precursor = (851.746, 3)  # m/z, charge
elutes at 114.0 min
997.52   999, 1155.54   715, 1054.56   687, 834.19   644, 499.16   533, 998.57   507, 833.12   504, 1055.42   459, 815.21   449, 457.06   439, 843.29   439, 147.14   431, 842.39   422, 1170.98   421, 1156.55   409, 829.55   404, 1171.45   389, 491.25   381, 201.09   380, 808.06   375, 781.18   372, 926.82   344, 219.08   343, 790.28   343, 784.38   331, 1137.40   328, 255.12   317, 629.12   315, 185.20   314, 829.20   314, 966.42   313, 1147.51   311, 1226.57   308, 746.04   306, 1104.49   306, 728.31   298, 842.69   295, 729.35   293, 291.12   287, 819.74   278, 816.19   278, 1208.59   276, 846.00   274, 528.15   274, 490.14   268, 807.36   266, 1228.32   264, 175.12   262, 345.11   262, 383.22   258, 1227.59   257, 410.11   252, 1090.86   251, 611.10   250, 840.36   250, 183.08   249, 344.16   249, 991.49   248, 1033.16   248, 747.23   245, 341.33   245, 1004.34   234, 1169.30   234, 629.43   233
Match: TNQLEDTYGM(+15.99)SAATGPATVVQNLR, probability 99%
Mods: oxidation on M10
Chemical formula: C106H173N31O40S
Calculated monoisotopic mass: 2552.2177 Da
Intensity explained: 33%
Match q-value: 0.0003
Protein's organism: Mus musculus
Peak labels: 175.12 = y1; 629.12 = y5; 728.31 = y6; 829.55 = y7; 997.52 = y9; 1054.56 = y10; 1155.54 = y11; 926.82 = y18++; 344.16 = b3; 457.06 = b4; 1169.30 = b10; 1208.59 = y12-H2O; 1004.34 = b9-H2O; 1226.57 = y12 or y23++; 846.00 = parent-H2O+++; 998.57 = y9 isotope; 1055.42 = y10 isotope; 1156.55 = y11 isotope

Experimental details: Organism of origin: Mus musculus. Proteolysis: trypsin. For these measurements the instrument was Orbitrap Fusion Lumos and fragmentation was done by HCD. MS2 resolution: low (0.5 m/z tolerance).